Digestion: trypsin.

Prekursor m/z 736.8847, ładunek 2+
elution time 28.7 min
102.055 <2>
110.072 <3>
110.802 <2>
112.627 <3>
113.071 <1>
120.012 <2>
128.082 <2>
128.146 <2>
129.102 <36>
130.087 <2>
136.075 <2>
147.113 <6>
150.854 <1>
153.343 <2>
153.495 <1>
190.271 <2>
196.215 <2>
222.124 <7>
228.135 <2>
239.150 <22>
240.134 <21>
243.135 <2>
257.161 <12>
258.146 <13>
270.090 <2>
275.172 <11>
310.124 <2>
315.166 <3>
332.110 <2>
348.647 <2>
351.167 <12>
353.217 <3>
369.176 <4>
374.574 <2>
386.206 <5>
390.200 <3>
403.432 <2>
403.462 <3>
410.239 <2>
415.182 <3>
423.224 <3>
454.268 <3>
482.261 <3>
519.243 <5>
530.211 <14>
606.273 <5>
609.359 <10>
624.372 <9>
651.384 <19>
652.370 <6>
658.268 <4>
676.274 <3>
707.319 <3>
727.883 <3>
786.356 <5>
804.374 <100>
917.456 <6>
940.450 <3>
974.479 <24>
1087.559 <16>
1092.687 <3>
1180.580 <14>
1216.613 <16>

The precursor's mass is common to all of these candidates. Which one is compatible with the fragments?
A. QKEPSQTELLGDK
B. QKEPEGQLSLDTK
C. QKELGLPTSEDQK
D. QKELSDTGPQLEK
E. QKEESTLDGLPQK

Choose C, QKELGLPTSEDQK. How many b and y ions match? 5 for A, 5 for B, 13 for C, 6 for D and 6 for E.

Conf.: very high, 99%
Interpreted peaks: 102.055: immonium E; 129.102: y1-H2O; 130.087: y1-NH3; 147.113: y1; 239.150: b2-H2O; 240.134: b2-NH3; 243.135: internal-EL; 257.161: b2; 258.146: y2-NH3; 275.172: y2; 332.110: internal-SED; 369.176: b3-NH3; 386.206: b3; 390.200: y3; 415.182: internal-PTSE; 482.261: b4-NH3; 519.243: y4; 530.211: internal-PTSED; 606.273: y5; 651.384: b6-H2O; 652.370: b6-NH3; 658.268: internal-PTSEDQ; 707.319: y6; 727.883: p-H2O^2+; 786.356: y7-H2O; 804.374: y7; 917.456: y8; 974.479: y9; 1087.559: y10; 1180.580: b11-H2O; 1216.613: y11